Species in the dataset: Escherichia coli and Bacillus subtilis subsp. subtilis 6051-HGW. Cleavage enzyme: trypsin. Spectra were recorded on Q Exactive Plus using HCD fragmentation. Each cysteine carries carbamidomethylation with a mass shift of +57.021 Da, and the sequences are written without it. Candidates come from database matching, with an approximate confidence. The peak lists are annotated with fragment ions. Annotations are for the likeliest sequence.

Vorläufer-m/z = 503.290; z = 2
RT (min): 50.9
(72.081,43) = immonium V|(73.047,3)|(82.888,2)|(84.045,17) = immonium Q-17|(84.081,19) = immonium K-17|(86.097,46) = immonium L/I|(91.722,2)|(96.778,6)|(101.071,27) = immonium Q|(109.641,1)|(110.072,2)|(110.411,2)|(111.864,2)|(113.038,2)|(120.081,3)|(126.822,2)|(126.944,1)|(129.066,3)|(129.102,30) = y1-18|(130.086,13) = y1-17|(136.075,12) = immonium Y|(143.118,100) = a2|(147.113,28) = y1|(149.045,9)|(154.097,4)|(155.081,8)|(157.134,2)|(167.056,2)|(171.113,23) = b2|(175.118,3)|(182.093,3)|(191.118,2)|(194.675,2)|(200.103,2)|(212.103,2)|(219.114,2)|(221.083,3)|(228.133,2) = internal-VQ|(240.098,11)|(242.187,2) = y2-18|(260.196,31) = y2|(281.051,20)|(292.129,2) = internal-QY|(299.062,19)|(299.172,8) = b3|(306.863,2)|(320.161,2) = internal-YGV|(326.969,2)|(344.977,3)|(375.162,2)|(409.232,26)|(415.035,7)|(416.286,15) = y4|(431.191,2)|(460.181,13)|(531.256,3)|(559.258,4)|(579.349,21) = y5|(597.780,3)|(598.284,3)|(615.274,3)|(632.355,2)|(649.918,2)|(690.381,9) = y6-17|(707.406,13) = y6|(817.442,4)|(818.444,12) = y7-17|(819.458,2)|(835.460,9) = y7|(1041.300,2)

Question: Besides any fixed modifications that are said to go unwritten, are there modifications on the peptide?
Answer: Negative.

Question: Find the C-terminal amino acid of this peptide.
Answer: K, that is, lysine.

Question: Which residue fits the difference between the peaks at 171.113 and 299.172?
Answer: A difference of 128.059 is observed; it matches glutamine (Q), residue mass 128.059.

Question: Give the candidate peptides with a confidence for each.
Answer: AVQQYGVLK 0.99